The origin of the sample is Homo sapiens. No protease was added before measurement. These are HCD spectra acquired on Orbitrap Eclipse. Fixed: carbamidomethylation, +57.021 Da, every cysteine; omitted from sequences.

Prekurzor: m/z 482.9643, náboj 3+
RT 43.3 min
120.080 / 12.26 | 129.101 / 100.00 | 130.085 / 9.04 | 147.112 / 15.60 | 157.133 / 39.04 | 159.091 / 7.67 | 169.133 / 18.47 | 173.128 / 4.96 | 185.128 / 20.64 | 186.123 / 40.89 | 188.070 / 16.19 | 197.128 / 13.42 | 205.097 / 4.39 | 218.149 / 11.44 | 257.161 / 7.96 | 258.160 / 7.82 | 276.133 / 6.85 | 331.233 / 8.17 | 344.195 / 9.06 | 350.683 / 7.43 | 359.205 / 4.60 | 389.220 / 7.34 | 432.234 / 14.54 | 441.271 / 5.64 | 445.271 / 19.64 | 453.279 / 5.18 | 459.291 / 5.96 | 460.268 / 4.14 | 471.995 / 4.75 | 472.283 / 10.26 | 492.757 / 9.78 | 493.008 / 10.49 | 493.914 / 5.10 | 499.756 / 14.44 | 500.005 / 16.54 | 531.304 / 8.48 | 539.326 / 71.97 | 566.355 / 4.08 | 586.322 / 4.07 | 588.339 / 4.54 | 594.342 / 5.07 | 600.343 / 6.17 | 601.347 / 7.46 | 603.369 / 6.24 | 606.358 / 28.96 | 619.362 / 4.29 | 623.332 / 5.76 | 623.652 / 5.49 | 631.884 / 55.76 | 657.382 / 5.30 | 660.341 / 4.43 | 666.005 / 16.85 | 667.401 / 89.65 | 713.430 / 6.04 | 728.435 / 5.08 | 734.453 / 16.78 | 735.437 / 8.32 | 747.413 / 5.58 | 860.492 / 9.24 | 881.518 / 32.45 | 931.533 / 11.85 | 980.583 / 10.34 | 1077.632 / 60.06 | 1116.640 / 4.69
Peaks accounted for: y1 147.112 | y2 218.149 | y3 331.233 | y4 459.291 | y5 606.358 | y6 734.453 | y7 881.518 | y7^2 441.271 | y8 980.583 | y9 1077.632 | y9^2 539.326 | y10^2 603.369 | y11^2 631.884 | y12^2 667.401 | y12^3 445.271 | b2 185.128 | b6 566.355 | b7 713.430 | b10 1116.640 | y1-H2O 129.101 | y1-NH3 130.085 | a2 157.133 | internal-PV-CO 169.133 | internal-GK 186.123 | internal-PV 197.128 | internal-AGK 257.161 | internal-FQ 276.133 | internal-PVF 344.195 | internal-PVFKFQ 747.413 | imm. F 120.080
Match: LAGKPVFKFQLAK - 0.99
Modifications: none
Chemical formula: C71H115N17O15
Mass error: -3.3 ppm
Explained intensity: 73%
Protein's organism: Homo sapiens
Measured neutral mass: 1445.871 Da